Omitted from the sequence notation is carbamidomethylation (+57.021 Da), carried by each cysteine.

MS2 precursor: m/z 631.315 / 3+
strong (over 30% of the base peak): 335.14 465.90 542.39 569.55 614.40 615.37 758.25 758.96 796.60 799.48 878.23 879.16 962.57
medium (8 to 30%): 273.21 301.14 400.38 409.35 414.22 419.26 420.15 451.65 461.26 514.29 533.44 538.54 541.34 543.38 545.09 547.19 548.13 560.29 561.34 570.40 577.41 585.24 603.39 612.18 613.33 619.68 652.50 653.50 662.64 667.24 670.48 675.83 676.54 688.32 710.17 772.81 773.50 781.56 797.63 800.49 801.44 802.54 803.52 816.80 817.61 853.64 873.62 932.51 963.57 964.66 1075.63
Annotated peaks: 796.60 (y13(2+)), 542.39 (y5), 878.23 (y14(2+)), 799.48 (y7), 962.57 (y8), 465.90 (b7(2+)), 800.49 (y7 13C), 301.14 (b2), 560.29 (b4), 963.57 (y8 13C), 873.62 (b14(2+)), 612.18 (b9(2+)), 670.48 (y6), 400.38 (y7(2+)), 543.38 (y5 13C), 1075.63 (y9), 781.56 (b12(2+)), 688.32 (b5), 414.22 (b3-H2O), 409.35 (b6(2+)), 675.83 (b10(2+)), 538.54 (y9(2+) or b8-H2O(2+)), 273.21 (a2)
Best candidate: HYMQKEIYEQPNAIK, probability 99%
Molecular formula: C85H130N22O25S
Explained intensity: 46%
Backbone bonds with an ion: 11 of 14
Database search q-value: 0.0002
Stretches of unproven order: M3-Q4, P11-N12, A13-I14

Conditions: Digested with trypsin. Instrument: LTQ Orbitrap Elite (fragmentation by CID). Fragment masses are of low resolution, good to about 0.5 m/z.